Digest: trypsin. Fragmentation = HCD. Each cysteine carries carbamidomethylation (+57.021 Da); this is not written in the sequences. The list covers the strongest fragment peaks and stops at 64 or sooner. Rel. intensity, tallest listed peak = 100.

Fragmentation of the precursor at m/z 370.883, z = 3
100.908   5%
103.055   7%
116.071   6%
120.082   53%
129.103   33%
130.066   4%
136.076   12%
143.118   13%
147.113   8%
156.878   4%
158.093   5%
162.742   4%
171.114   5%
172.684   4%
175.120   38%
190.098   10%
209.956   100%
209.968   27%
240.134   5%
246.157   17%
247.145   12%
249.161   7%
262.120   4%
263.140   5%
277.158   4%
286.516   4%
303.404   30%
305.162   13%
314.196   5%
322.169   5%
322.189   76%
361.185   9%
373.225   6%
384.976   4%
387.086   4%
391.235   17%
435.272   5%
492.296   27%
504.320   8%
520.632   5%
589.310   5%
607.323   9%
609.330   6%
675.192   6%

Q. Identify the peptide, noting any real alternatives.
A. KVYLDGLFR - near certain, 99%

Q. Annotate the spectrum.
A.
120.082,imm. F
136.076,imm. Y
143.118,int GL-28
158.093,y_1-17
171.114,int GL
175.120,y_1
249.161,int YL-28
263.140,int VY
277.158,int YL
305.162,y_2-17
322.189,y_2
373.225,b_3-18
391.235,b_3
435.272,y_3
492.296,y_4
504.320,b_4
589.310,y_5-18
607.323,y_5

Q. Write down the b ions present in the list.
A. b3 and b4.

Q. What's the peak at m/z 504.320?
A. m/z 504.320 is due to b_4, that is, the first 4 residues (KVYL), charge 1+.